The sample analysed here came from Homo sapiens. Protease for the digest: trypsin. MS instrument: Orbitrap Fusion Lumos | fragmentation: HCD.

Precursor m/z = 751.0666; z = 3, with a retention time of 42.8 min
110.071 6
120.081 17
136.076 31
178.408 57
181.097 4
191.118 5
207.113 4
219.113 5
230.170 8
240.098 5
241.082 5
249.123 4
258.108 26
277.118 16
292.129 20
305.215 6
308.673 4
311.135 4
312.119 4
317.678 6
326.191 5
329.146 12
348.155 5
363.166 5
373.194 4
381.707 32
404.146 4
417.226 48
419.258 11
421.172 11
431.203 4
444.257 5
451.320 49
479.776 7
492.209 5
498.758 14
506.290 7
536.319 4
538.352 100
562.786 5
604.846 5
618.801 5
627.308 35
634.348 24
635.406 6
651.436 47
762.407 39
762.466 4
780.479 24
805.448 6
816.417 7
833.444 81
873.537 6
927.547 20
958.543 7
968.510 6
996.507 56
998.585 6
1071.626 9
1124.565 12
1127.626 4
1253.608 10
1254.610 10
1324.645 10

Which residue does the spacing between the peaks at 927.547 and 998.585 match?
The gap amounts to 71.038; the matching residue is alanine (A) at residue mass 71.037.

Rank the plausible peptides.
(+304.21)-NSQQAYQEAFEISK(+304.21)
Match confidence: near certain, 99%

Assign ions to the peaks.
120.081: imm F; 136.076: imm Y; 191.118: internal AF-CO; 219.113: internal AF; 240.098: internal QE-H2O; 249.123: internal FE-CO; 258.108: internal QE; 277.118: internal FE; 292.129: internal YQ; 305.215: intact tag; 311.135: internal QEA-H2O; 329.146: internal QEA; 348.155: internal EAF; 363.166: internal QAY; 419.258: b1; 421.172: internal YQE; 451.320: y1; 492.209: internal AYQE; 506.290: b2; 538.352: y2; 634.348: b3; 651.436: y3; 762.407: b4; 762.466: y4-H2O; 780.479: y4; 805.448: a5; 816.417: b5-NH3; 833.444: b5; 927.547: y5; 968.510: a6; 996.507: b6; 998.585: y6; 1124.565: b7; 1127.626: y7; 1253.608: b8; 1254.610: b8 M+1; 1324.645: b9

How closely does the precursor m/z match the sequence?
We calculate m/z 751.0665, so the error is +0.1 ppm.

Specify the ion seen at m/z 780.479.
At m/z 780.479: y4, corresponding to the last 4 residues (EISK), charge 1+.